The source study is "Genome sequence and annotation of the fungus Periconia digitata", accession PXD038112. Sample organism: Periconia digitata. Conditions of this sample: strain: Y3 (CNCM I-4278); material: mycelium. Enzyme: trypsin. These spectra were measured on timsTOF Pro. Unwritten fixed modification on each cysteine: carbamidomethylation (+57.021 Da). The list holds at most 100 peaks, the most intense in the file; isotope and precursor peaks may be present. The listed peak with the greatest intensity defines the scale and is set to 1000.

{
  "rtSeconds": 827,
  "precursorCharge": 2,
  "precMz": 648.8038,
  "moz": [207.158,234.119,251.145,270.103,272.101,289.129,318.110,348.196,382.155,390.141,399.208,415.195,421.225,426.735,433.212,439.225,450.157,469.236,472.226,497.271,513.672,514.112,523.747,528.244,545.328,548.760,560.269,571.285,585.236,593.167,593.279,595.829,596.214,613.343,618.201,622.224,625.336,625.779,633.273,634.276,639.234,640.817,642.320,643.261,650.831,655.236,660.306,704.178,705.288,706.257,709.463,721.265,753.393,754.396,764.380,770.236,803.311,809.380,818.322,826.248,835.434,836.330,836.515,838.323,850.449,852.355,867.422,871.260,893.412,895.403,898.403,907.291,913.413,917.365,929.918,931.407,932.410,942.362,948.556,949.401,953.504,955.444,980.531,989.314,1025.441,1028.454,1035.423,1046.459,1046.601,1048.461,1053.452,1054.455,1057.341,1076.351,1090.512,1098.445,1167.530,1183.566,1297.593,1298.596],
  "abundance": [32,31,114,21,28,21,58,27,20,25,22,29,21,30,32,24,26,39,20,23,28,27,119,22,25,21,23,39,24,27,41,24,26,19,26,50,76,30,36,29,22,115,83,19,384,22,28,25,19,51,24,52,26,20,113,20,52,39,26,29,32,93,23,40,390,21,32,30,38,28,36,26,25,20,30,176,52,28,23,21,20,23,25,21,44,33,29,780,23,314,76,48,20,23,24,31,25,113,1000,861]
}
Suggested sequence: LHPIMGDECKP (very high, 99%)
PTMs: only the fixed ones
Elemental formula: C55H89N15O17S2
Monoisotopic mass: 1295.6002 Da
Precursor error: -5.5 ppm
From protein: Poly(A)+ RNA export protein (PDIGIT_LOCUS11850, A0A9W4UM52)
Specificity: one end was not made by the enzyme
Order not shown by the fragments: L1-H2, G6-D7, K10-P11
Explained peaks: 399.21 internal PIMG | 705.29 y6 | 764.38 b7 | 818.32 y7-18 | 836.33 y7 | 893.41 b8 | 931.41 y8-18 | 932.41 y8-18 13C | 949.40 y8 | 1028.45 y9-18 | 1035.42 b9-18 | 1046.46 y9 | 1053.45 b9 | 1054.46 b9 13C